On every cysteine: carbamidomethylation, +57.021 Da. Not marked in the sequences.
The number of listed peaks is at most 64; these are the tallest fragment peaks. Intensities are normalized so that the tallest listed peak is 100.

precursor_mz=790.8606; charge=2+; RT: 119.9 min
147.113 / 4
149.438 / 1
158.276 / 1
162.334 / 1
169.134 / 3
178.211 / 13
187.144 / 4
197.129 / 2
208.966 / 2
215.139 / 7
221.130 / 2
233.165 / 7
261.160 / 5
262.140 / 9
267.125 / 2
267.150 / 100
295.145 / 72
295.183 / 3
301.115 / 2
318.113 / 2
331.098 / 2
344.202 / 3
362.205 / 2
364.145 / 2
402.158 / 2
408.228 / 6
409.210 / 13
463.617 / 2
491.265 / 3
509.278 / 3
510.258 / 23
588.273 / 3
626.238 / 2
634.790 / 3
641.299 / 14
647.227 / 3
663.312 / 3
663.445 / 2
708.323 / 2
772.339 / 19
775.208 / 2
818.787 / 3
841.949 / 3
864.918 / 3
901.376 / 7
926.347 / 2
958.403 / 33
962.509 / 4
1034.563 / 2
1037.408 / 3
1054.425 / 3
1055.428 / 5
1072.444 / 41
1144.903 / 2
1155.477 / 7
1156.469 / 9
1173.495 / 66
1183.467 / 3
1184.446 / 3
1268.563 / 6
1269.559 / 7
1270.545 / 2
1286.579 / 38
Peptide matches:
- FFLTNGEMMTFDK, probability 0.99
Modifications: none; Chemical formula: C72H105N15O21S2; Error: +1.0 ppm; Share of listed intensity explained: 86%; Cleavages seen: 11 of 12; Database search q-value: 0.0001; Measured neutral mass: 1579.707 Da
Fragment ions:
| m/z | ion |
|---|---|
| 147.11 | y1+ |
| 262.14 | y2+ |
| 409.21 | y3+ |
| 510.26 | y4+ |
| 641.30 | y5+ |
| 772.34 | y6+ |
| 901.38 | y7+ |
| 958.40 | y8+ |
| 1072.44 | y9+ |
| 1173.50 | y10+ |
| 1286.58 | y11+ |
| 295.15 | b2+ |
| 408.23 | b3+ |
| 509.28 | b4+ |
| 1055.43 | y9-NH3+ |
| 1156.47 | y10-NH3+ |
| 1268.56 | y11-H2O+ |
| 1269.56 | y11-NH3+ |
| 634.79 | y11-H2O++ |
| 708.32 | y12-H2O++ |
| 491.27 | b4-H2O+ |
| 663.31 | b6-NH3+ |
| 1155.48 | b10-NH3+ |
| 267.15 | a2+ |
| 187.14 | int. LT-CO |
| 197.13 | int. LT-H2O |
| 215.14 | int. LT |
| 233.17 | int. FL-CO |
| 261.16 | int. FL |
| 301.12 | int. NGE |
| 318.11 | int. GEM |

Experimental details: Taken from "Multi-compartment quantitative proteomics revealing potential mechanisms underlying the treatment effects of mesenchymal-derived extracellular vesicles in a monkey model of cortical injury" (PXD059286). Sample origin: Macaca mulatta. Sample details: material: depleted plasma; health: cortical injury of primary motor cortex; time: 14 days after injury (before second infusion). Proteolysis was carried out with trypsin. How were the spectra acquired? On Orbitrap Fusion Lumos, using HCD.